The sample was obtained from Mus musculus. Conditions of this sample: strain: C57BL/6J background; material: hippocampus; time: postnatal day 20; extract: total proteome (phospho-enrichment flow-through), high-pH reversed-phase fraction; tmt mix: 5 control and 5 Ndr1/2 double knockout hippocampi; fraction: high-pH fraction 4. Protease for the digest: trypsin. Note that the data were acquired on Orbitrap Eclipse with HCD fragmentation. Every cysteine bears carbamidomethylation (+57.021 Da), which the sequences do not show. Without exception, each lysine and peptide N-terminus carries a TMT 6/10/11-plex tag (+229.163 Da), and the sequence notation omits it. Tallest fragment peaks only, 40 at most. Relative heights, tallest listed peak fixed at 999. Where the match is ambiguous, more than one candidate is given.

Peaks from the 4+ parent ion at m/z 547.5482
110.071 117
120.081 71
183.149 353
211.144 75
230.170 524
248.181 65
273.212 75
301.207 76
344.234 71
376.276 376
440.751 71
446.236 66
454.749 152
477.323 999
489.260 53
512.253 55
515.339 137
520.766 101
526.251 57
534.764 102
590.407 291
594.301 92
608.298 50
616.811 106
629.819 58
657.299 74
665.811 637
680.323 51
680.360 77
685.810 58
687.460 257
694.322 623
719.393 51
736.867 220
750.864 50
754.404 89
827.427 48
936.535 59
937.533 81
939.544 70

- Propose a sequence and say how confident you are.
  AANREHCFDGIPITK
ID confidence: 0.99

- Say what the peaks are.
  376.276 [y1]; 477.323 [y2]; 590.407 [y3]; 687.460 [y4]; 344.234 [y4^2]; 301.207 [b1]; 454.749 [b6^2]; 534.764 [b7^2]; 608.298 [b8^2]; 665.811 [b9^2]; 694.322 [b10^2]; 750.864 [b11^2]; 754.404 [b5-NH3]; 446.236 [b6-NH3^2]; 526.251 [b7-NH3^2]; 657.299 [b9-NH3^2]; 685.810 [b10-NH3^2]; 273.212 [a1]; 183.149 [int(IP-CO)]; 211.144 [int(IP)]; 110.071 [immonium H]; 120.081 [immonium F]; 230.170 [intact tag]

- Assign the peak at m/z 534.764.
  Ion: b7^2. m/z: 534.764. Corresponds to the first 7 residues (AANREHC), charge 2+.